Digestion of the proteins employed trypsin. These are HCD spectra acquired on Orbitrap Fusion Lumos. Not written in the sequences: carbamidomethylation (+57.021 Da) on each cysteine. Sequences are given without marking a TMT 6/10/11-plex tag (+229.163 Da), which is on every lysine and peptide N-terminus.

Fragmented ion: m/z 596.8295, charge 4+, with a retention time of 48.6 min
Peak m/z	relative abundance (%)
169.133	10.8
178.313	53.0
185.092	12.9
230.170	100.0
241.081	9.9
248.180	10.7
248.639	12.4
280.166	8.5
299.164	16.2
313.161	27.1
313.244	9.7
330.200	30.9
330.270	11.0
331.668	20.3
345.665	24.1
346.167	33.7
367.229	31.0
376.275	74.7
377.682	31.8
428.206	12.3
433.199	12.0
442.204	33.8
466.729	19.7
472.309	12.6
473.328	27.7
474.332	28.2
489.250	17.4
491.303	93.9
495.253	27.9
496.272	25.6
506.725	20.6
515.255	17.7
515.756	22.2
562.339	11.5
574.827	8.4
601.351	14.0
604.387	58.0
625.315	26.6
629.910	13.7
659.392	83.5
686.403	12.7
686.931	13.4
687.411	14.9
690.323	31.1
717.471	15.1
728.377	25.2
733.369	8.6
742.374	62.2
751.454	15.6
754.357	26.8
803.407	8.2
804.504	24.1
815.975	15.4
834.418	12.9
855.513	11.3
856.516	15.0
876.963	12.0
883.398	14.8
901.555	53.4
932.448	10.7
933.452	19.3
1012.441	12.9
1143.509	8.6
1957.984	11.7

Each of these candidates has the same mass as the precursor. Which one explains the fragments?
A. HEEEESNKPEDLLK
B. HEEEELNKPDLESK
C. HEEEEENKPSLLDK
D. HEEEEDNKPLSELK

C: HEEEEENKPSLLDK. Count the b and y ions that match: 14 for A, 12 for B, 24 for C and 12 for D.

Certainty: 99%
What each peak is:
230.17: cleaved tag
491.30: y2
376.28: y1
742.37: b8^2
604.39: y3
901.56: y6
442.20: b5^2
377.68: b4^2
367.23: b1
495.25: b8^3
313.16: b3^2
754.36: b4
625.32: b3
496.27: b2
804.50: y5
506.73: b6^2
751.45: y9^2
815.98: y10^2
717.47: y4
883.40: b5
601.35: int ENK
629.91: y7^2
686.93: y8^2
185.09: int PS
834.42: b10^2
1012.44: b6
472.31: int NK
248.64: b2^2
433.20: b5-18^2
733.37: b8-18^2